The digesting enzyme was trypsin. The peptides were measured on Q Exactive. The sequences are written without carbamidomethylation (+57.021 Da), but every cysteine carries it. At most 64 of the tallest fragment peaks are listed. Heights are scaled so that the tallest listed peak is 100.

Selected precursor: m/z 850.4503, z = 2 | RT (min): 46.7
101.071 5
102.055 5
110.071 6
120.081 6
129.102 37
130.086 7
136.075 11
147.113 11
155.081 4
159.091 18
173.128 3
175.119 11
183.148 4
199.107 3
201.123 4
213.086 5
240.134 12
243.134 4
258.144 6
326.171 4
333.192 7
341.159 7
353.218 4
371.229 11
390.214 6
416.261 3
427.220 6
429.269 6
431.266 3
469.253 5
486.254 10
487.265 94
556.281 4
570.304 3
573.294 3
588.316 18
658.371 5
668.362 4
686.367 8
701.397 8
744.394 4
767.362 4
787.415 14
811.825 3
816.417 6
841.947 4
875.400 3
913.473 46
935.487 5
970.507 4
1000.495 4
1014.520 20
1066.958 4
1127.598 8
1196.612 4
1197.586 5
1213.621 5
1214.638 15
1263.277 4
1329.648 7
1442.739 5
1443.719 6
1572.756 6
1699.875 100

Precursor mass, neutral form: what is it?
First m/z − 1.00728, then × 2: 1698.886 Da.

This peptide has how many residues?
Residue count: 15.

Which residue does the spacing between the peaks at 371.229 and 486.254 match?
The residue matching the gap of 115.025 is aspartate (D), residue mass 115.027.

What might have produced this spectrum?
KELDSITPDITPGWK
Probability correct: 99%
Lower-ranked matches: nothing close

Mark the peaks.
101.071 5 unassigned
102.055 5 immonium E
110.071 6 unassigned
120.081 6 unassigned
129.102 37 y1-H2O
130.086 7 y1-NH3
136.075 11 unassigned
147.113 11 y1
155.081 4 int PG
159.091 18 immonium W
173.128 3 int SI-CO
175.119 11 unassigned
183.148 4 unassigned
199.107 3 int TP
201.123 4 int SI
213.086 5 int PD
240.134 12 b2-H2O
243.134 4 int EL
258.144 6 b2
326.171 4 int PDI
333.192 7 y2
341.159 7 int PGW
353.218 4 b3-H2O
371.229 11 b3
390.214 6 y3
416.261 3 unassigned
427.220 6 int ITPD
429.269 6 unassigned
431.266 3 unassigned
469.253 5 y4-H2O
486.254 10 b4
487.265 94 y4
556.281 4 unassigned
570.304 3 y5-H2O
573.294 3 b5
588.316 18 y5
658.371 5 a6
668.362 4 b6-H2O
686.367 8 b6
701.397 8 y6
744.394 4 unassigned
767.362 4 unassigned
787.415 14 b7
811.825 3 unassigned
816.417 6 y7
841.947 4 precursor-NH3²⁺
875.400 3 unassigned
913.473 46 y8
935.487 5 unassigned
970.507 4 unassigned
1000.495 4 unassigned
1014.520 20 y9
1066.958 4 unassigned
1127.598 8 y10
1196.612 4 b11-NH3
1197.586 5 unassigned
1213.621 5 b11
1214.638 15 y11
1263.277 4 unassigned
1329.648 7 y12
1442.739 5 y13
1443.719 6 unassigned
1572.756 6 unassigned
1699.875 100 precursor

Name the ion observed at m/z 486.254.
It is b4 at m/z 486.254: the first 4 residues (KELD), charge 1+.

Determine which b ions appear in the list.
b2, b3, b4, b5, b6, b7 and b11.

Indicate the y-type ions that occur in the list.
y1, y2, y3, y4, y5, y6, y7, y8, y9, y10, y11, y12 and y13.